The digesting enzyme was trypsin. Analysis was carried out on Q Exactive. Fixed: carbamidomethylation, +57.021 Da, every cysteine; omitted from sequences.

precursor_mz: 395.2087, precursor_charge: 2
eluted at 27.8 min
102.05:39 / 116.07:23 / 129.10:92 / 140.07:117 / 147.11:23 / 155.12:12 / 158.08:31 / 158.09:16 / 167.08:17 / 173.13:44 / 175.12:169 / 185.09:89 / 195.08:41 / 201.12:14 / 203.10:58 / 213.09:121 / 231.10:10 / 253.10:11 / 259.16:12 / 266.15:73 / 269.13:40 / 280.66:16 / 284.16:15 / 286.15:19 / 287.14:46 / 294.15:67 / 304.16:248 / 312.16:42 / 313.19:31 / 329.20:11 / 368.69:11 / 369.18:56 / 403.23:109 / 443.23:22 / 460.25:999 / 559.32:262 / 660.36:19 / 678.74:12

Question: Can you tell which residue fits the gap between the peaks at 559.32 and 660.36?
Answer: The step is 101.04; threonine (T) has residue mass 101.05 and matches it.

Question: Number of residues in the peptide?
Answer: 7 residues.

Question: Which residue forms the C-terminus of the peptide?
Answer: That is arginine (R).

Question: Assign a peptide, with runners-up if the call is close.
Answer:
#1 ETVGVER	high

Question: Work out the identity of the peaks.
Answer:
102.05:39 a1 / 116.07:23 unassigned / 129.10:92 unassigned / 140.07:117 unassigned / 147.11:23 unassigned / 155.12:12 unassigned / 158.08:31 unassigned / 158.09:16 y1-NH3 / 167.08:17 unassigned / 173.13:44 internal TV-CO / 175.12:169 y1 / 185.09:89 unassigned / 195.08:41 unassigned / 201.12:14 internal TV / 203.10:58 a2 / 213.09:121 b2-H2O / 231.10:10 b2 / 253.10:11 unassigned / 259.16:12 unassigned / 266.15:73 unassigned / 269.13:40 unassigned / 280.66:16 unassigned / 284.16:15 unassigned / 286.15:19 y2-H2O / 287.14:46 y2-NH3 / 294.15:67 unassigned / 304.16:248 y2 / 312.16:42 b3-H2O / 313.19:31 unassigned / 329.20:11 unassigned / 368.69:11 unassigned / 369.18:56 b4-H2O / 403.23:109 y3 / 443.23:22 y4-NH3 / 460.25:999 y4 / 559.32:262 y5 / 660.36:19 y6 / 678.74:12 unassigned

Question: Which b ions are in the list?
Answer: b2.

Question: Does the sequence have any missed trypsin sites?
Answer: Missed cleavages: none.

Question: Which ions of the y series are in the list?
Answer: y1, y2, y3, y4, y5 and y6.